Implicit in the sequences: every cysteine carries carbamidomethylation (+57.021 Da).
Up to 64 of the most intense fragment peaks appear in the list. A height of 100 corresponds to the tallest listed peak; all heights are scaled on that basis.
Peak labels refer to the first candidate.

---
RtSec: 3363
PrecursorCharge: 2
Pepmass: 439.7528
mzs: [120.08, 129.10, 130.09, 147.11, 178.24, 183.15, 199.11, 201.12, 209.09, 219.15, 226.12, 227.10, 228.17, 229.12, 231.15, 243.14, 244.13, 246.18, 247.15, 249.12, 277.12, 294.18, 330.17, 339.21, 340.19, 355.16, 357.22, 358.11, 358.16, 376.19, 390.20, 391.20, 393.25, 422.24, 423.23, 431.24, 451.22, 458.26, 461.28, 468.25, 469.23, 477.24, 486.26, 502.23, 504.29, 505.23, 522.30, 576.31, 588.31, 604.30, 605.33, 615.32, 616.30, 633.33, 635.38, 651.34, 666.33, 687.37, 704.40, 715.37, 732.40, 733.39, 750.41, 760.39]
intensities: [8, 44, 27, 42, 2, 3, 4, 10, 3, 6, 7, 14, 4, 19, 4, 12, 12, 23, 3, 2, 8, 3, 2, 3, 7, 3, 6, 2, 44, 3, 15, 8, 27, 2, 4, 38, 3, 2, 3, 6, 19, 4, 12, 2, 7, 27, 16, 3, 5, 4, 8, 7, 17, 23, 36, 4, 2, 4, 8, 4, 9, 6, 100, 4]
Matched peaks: 120.08 [immonium F] | 129.10 [y1-H2O] | 130.09 [y1-NH3] | 147.11 [y1] | 201.12 [int(DL-CO)] | 219.15 [int(FV-CO)] | 226.12 [b2-H2O] | 227.10 [b2-NH3] | 228.17 [y2-H2O] | 229.12 [int(DL)] | 243.14 [int(LE)] | 244.13 [b2] | 246.18 [y2] | 247.15 [int(FV)] | 249.12 [int(EF-CO)] | 277.12 [int(EF)] | 339.21 [b3-H2O] | 340.19 [b3-NH3] | 357.22 [b3] | 358.16 [int(DLE)] | 376.19 [int(EFV)] | 390.20 [int(LEF)] | 393.25 [y3] | 431.24 [p-NH3++] | 458.26 [a4] | 468.25 [b4-H2O] | 469.23 [b4-NH3] | 486.26 [b4] | 504.29 [y4-H2O] | 505.23 [int(DLEF)] | 522.30 [y4] | 605.33 [a5] | 615.32 [b5-H2O] | 616.30 [b5-NH3] | 633.33 [b5] | 635.38 [y5] | 704.40 [a6] | 715.37 [b6-NH3] | 732.40 [b6] | 750.41 [y6]
Candidate: KDLEFVK
Probability: 90%
Monoisotopic mass: 877.4909 Da
Explained intensity: 89%
Bond coverage: 6 of 6
Neutral mass: 877.491 Da
Order not shown by the fragments: none

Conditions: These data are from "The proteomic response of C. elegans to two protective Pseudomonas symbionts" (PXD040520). The sample under study is from Caenorhabditis elegans. Recorded for this sample: material: whole body; genotype: wild type; treatment: Pseudomonas lurida MYb11; time: 12 h post L4 (young adult); medium: peptone-free medium plates. Peptides were produced with trypsin as the protease. Instrument and fragmentation method: Orbitrap Fusion Lumos, HCD.